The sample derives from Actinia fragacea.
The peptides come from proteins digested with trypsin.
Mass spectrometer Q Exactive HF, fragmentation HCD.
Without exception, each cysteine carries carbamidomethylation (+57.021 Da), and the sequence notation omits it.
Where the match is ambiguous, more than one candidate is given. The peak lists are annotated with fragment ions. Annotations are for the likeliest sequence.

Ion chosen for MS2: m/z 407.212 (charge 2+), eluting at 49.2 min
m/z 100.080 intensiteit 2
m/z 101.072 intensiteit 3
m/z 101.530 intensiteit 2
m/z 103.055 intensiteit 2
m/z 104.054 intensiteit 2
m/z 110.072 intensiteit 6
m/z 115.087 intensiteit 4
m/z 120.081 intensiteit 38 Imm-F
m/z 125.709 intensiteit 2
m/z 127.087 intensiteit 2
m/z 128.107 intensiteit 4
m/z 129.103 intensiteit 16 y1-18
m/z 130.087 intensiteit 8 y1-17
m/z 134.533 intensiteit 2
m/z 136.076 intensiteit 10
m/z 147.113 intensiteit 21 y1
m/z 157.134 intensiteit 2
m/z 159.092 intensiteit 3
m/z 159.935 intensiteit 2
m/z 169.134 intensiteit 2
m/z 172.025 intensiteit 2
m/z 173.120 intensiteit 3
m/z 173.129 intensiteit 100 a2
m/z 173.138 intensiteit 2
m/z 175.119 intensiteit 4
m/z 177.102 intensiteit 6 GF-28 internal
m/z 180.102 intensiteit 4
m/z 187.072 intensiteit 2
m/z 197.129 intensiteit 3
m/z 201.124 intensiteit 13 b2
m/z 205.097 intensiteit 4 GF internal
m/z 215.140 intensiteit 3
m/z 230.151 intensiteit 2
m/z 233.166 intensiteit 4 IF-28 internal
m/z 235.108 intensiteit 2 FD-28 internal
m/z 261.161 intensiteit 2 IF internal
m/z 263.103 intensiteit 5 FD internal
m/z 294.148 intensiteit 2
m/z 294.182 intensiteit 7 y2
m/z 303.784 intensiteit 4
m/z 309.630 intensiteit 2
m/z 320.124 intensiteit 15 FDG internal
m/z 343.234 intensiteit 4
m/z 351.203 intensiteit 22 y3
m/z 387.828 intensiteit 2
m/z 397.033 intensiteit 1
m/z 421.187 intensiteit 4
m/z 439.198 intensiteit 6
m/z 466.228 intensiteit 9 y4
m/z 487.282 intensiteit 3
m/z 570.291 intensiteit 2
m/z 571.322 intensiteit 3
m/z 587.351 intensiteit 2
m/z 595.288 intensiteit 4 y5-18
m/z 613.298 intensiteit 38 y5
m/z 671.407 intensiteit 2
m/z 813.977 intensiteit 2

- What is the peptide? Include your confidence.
  SIFDGFK, very high

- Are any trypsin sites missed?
  None.

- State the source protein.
  4-hydroxy-2-oxoglutarate aldolase, mitochondrial (LOC116307006, A0A6P8J0M2, Actinia tenebrosa), residues 353 to 359.

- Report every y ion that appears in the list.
  y1, y2, y3, y4 and y5.